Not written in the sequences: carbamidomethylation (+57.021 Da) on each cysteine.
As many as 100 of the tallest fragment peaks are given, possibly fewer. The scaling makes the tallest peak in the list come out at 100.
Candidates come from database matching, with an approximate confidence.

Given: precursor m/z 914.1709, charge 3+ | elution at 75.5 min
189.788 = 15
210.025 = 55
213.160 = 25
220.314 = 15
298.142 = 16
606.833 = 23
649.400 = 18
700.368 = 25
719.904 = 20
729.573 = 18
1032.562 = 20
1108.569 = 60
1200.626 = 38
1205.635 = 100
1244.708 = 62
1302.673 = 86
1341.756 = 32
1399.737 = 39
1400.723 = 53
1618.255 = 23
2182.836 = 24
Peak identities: 213.16 is b(2)+, 700.37 is y(14)++, 719.90 is b(13)++, 1108.57 is y(11)+, 1200.63 is y(23)++, 1205.64 is y(12)+, 1244.71 is b(11)+, 1302.67 is y(13)+, 1341.76 is b(12)+, 1399.74 is y(14)+
Top candidate: LVKGIYRYPPGPPPPPGAHNPTSTVK
Confidence: 90%
Modified residues: none; Formula: C128H198N34O33; Calculated mass: 2739.4861 Da; Precursor error: +1.8 ppm; Backbone bonds with an ion: 7 of 25; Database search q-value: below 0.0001; Species: Leishmania tarentolae; Order taken from the database: L1-V2, G4-G11, P16-K26

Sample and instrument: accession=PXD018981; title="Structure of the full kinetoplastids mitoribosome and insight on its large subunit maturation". Species in the dataset: Leishmania tarentolae and Trypanosoma cruzi cruzi. Enzyme: trypsin. Instrument and fragmentation method: Q Exactive, HCD.